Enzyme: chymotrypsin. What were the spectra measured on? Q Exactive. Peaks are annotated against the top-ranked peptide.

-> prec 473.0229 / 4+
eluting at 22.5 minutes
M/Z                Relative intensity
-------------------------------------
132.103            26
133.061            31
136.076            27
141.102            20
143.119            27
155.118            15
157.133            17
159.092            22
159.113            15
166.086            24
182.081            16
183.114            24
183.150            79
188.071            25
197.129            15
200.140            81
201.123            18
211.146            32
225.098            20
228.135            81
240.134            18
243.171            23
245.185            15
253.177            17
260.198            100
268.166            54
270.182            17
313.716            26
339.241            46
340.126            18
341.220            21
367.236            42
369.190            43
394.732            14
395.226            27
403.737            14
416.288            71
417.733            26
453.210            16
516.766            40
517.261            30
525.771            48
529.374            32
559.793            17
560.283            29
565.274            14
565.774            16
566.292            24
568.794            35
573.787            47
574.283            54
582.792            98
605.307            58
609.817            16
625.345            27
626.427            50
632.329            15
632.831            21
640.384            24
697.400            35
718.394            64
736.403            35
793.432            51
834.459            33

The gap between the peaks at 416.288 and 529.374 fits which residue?
A residue mass of 113.084, that of leucine or isoleucine (L/I), matches the observed gap of 113.086.

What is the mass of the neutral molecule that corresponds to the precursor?
The neutral mass is 1888.062 Da, from (m/z − 1.00728) × 4.

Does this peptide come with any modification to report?
None to report.

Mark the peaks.
ion	m/z
y1	132.103
y2-NH3	243.171
y2	260.198
internal PIG	268.166
internal IGV	270.182
y6++	313.716
internal VPIG	367.236
y4	416.288
b7++	417.733
b9-H2O++	516.766
b9-NH3++	517.261
b9++	525.771
y5	529.374
b10-H2O++	573.787
b10-NH3++	574.283
b10++	582.792
y12++	625.345
y6	626.427
b11++	632.329
b11++ isotope	632.831
b5	640.384
b6	697.400
b7	834.459

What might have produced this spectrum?
* QIRIEGHTDNVPIGVKL (prob. 99%)

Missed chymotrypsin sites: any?
No missed sites.